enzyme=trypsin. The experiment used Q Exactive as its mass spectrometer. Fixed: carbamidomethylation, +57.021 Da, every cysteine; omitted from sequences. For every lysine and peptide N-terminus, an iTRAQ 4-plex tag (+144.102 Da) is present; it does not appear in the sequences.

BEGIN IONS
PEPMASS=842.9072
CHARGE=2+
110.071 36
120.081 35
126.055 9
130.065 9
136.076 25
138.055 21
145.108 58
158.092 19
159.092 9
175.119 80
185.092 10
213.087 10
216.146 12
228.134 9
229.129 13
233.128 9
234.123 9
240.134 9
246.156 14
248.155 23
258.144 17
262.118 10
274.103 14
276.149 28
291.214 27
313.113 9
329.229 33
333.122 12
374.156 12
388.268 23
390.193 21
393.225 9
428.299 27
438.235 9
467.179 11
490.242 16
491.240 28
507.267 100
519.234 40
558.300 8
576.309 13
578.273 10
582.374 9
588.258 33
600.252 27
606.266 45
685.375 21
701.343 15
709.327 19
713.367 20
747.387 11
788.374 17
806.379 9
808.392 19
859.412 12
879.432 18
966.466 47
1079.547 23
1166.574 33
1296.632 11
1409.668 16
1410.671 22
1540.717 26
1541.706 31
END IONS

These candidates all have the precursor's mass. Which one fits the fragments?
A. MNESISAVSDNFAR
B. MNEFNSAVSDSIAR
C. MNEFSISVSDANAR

Option A: MNESISAVSDNFAR. Ion types: b and y; matched: 16 for A, 8 for B and 7 for C.

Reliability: 0.99
Fragment annotation: 120.081: F immonium, 145.108: whole tag, 158.092: y1-NH3, 175.119: y1, 229.129: y2-NH3, 234.123: int. NF-CO, 240.134: int. SAV-H2O, 246.156: y2, 248.155: a1, 258.144: int. SAV, 262.118: int. NF, 276.149: b1, 390.193: b2, 393.225: y3, 490.242: y4-NH3, 491.240: a3, 507.267: y4, 519.234: b3, 578.273: a4, 588.258: b4-H2O, 606.266: b4, 701.343: b5-H2O, 709.327: y6, 788.374: b6-H2O, 806.379: b6, 808.392: y7, 859.412: b7-H2O, 879.432: y8, 966.466: y9, 1079.547: y10, 1166.574: y11, 1409.668: y13, 1410.671: y13 13C